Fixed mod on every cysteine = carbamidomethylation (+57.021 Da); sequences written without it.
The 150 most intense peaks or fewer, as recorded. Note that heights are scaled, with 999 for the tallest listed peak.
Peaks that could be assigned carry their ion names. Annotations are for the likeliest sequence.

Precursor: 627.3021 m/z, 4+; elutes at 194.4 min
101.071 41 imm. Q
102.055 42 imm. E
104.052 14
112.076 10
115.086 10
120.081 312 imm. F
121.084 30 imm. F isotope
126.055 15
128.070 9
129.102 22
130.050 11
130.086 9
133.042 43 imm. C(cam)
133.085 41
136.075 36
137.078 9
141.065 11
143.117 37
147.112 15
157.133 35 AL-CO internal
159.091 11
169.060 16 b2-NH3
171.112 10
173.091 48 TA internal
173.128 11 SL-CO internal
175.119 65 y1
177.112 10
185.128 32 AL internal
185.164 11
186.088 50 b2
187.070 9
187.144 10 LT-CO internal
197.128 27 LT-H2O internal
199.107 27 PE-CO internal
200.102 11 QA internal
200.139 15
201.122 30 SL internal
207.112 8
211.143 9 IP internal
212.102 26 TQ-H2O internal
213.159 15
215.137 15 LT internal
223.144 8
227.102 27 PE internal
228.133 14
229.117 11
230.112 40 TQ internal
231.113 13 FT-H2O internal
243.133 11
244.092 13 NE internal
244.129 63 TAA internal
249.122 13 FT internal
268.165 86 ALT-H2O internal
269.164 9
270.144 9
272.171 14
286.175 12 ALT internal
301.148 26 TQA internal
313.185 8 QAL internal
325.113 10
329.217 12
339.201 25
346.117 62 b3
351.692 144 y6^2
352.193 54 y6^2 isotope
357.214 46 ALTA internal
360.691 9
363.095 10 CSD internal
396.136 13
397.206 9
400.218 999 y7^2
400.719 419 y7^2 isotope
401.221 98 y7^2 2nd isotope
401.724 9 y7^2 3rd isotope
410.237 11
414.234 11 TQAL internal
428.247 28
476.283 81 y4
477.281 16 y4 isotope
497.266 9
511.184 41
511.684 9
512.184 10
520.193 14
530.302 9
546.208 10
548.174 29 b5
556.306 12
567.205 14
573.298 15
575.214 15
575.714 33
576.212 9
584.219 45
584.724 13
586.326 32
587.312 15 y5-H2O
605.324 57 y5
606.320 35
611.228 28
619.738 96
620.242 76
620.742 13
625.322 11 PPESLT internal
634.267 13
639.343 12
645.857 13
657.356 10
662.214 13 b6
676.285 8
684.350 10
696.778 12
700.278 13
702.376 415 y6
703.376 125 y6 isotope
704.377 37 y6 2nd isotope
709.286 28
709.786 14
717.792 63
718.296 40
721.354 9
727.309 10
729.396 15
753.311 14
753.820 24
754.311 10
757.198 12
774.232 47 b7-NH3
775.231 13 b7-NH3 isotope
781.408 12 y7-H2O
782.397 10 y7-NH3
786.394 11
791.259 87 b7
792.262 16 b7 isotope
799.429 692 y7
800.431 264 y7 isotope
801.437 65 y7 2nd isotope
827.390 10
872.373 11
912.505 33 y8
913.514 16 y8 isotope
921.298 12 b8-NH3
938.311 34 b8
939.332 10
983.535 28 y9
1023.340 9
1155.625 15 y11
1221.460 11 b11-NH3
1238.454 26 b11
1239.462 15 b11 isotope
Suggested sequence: ANCSDNEFTQALTAAIPPESLTR
Conf.: 99%
Monoisotopic mass: 2505.1806 Da | Share of listed intensity explained: 78% | Bonds covered: 15 of 22 | Protein match: MICOS complex subunit MIC60 (IMMT, Q16891) | Position in protein: 601-623 | Order taken from the database: A1-N2, S4-D5, T9-A11, T13-A14, S20-T22

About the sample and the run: The sample under study is from Homo sapiens. Digestion was done with trypsin. Which fragmentation method? HCD.